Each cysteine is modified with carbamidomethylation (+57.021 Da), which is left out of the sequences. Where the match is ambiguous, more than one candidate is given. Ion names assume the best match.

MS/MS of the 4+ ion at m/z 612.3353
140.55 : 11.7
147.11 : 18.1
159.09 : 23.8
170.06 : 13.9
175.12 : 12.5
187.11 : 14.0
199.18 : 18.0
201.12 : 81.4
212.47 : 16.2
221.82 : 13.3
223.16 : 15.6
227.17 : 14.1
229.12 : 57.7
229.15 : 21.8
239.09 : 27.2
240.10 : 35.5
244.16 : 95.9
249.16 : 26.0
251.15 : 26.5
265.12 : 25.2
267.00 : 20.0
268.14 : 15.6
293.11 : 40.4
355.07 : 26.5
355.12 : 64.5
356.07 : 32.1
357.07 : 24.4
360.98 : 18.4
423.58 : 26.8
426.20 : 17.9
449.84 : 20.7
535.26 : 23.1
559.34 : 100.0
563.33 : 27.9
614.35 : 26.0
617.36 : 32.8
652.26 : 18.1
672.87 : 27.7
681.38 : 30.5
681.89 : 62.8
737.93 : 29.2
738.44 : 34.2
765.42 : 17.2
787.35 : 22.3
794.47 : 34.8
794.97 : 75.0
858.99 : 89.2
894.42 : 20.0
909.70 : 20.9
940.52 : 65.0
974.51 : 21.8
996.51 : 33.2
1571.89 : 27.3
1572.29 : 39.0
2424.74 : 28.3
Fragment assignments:
y1: 147.11
b2: 240.10
b3: 355.12
y10²⁺: 617.36
y11-NH3²⁺: 672.87
y11²⁺: 681.38
y12²⁺: 737.93
y12²⁺ 13C: 738.44
y13²⁺: 794.47
y14²⁺: 858.99
y15²⁺: 940.52
Peptide: [-17.0265]-QQDVIYELIQTELHHVRTLK
ID confidence: 0.90
Elemental formula: C110H176N30O33 | Backbone bonds with an ion: 9 of 19 | Source protein: Rho guanine nucleotide exchange factor 2 (ARHGEF2, Q92974) | Location: 236-255 | Protein's organism: Homo sapiens | Neutral mass: 2445.312 Da | Residues the ladder does not order: Q1-Q2, V4-I5, T11-L19

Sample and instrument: The sample derives from Homo sapiens. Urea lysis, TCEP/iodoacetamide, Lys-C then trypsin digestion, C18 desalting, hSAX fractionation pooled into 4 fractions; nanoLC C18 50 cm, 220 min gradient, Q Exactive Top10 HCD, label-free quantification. Sample conditions: strain: NB4; material: cells; medium: RPMI-1640; method: label-free nanoLC-MS/MS, Q Exactive, Top10 HCD. Peptides were produced with trypsin as the protease. MS/MS fragmentation: HCD.